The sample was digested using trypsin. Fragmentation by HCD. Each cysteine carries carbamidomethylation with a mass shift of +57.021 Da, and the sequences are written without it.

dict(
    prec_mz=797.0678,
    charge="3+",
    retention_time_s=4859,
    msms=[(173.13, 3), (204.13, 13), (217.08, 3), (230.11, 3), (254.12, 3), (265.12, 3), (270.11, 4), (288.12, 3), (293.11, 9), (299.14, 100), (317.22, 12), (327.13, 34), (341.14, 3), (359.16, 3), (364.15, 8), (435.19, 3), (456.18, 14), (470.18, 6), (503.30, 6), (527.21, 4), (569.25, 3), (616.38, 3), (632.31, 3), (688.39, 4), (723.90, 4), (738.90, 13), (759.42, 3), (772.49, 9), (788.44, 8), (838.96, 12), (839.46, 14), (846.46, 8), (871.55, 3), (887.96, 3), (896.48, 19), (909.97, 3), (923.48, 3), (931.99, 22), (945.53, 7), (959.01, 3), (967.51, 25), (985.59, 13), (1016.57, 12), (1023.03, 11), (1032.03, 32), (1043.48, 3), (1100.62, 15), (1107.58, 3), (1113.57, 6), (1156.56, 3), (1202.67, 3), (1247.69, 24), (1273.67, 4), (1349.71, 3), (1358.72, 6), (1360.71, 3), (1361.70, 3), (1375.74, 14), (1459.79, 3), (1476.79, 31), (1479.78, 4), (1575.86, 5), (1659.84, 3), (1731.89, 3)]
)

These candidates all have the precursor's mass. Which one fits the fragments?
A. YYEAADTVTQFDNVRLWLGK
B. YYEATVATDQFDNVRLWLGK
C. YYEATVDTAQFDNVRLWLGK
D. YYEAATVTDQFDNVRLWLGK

Answer: A (YYEAADTVTQFDNVRLWLGK). Counting the matched b and y ions gives 24 for A, 18 for B, 19 for C and 19 for D.

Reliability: 99%
Fragment assignments: 204.13 -> y2 | 217.08 -> DT internal | 230.11 -> TQ internal | 265.12 -> YE-CO internal | 270.11 -> ADT-H2O internal | 288.12 -> ADT internal | 293.11 -> YE internal | 299.14 -> a2 | 317.22 -> y3 | 327.13 -> b2 | 359.16 -> AADT internal | 364.15 -> YEA internal | 435.19 -> YEAA internal | 456.18 -> b3 | 503.30 -> y4 | 527.21 -> b4 | 616.38 -> y5 | 688.39 -> y11^2 | 738.90 -> y12^2 | 772.49 -> y6 | 788.44 -> y13^2 | 838.96 -> y14^2 | 839.46 -> y14^2 M+1 | 871.55 -> y7 | 887.96 -> y15-NH3^2 | 896.48 -> y15^2 | 923.48 -> y16-NH3^2 | 931.99 -> y16^2 | 959.01 -> y17-NH3^2 | 967.51 -> y17^2 | 985.59 -> y8 | 1023.03 -> y18-H2O^2 | 1032.03 -> y18^2 | 1100.62 -> y9 | 1113.57 -> y19^2 | 1247.69 -> y10 | 1358.72 -> y11-NH3 | 1375.74 -> y11 | 1459.79 -> y12-NH3 | 1476.79 -> y12 | 1575.86 -> y13